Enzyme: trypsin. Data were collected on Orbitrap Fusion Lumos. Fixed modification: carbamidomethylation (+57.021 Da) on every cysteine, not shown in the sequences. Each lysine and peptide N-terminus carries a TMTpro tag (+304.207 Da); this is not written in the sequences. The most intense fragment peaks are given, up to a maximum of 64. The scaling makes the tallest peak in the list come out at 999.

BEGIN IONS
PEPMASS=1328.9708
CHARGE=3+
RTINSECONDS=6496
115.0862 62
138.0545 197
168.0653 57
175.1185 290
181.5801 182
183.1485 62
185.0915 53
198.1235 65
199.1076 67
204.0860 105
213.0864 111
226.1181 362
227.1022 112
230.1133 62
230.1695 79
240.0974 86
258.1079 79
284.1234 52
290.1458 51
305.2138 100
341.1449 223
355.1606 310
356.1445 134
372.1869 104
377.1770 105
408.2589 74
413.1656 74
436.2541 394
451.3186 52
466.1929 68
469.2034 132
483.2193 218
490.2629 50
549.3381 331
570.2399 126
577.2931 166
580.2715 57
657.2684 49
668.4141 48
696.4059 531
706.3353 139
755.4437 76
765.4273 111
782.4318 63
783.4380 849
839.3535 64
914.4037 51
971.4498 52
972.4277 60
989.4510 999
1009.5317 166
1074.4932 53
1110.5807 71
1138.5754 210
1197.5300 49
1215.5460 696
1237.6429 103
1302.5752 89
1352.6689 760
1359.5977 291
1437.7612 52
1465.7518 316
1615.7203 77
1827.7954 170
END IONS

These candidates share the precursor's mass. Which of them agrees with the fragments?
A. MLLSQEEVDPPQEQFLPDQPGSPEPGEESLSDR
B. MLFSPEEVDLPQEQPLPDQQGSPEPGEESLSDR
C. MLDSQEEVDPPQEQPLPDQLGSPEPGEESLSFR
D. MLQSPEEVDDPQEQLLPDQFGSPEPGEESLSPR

Choice B, MLFSPEEVDLPQEQPLPDQQGSPEPGEESLSDR.

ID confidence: 0.99
Ion assignments:
| m/z | ion |
|---|---|
| 175.1185 | y1 |
| 185.0915 | int SP |
| 198.1235 | int PQ-CO |
| 199.1076 | int PE-CO |
| 213.0864 | int PD |
| 226.1181 | int PQ |
| 227.1022 | int PE |
| 230.1133 | int QE-CO |
| 240.0974 | int QE-H2O |
| 258.1079 | int QE |
| 284.1234 | int EPG |
| 290.1458 | y2 |
| 305.2138 | tag ion |
| 341.1449 | int PDQ |
| 355.1606 | int PQE |
| 356.1445 | int PEE |
| 377.1770 | y3 |
| 408.2589 | a1 |
| 413.1656 | int EPGE |
| 436.2541 | b1 |
| 469.2034 | int PDQQ |
| 483.2193 | int PQEQ |
| 490.2629 | y4 |
| 549.3381 | b2 |
| 570.2399 | int PEEVD |
| 577.2931 | y5 |
| 580.2715 | int PQEQP |
| 668.4141 | a3 |
| 696.4059 | b3 |
| 706.3353 | y6 |
| 755.4437 | a4 |
| 765.4273 | b4-H2O |
| 783.4380 | b4 |
| 914.4037 | y17++ |
| 971.4498 | y9-H2O |
| 972.4277 | y9-NH3 |
| 989.4510 | y9 |
| 1009.5317 | b6 |
| 1074.4932 | y20-H2O++ |
| 1110.5807 | a7 |
| 1138.5754 | b7 |
| 1197.5300 | y11-H2O |
| 1215.5460 | y11 |
| 1237.6429 | b8 |
| 1302.5752 | y12 |
| 1352.6689 | b9 |
| 1359.5977 | y13 |
| 1437.7612 | a10 |
| 1465.7518 | b10 |
| 1615.7203 | y15 |
| 1827.7954 | y17 |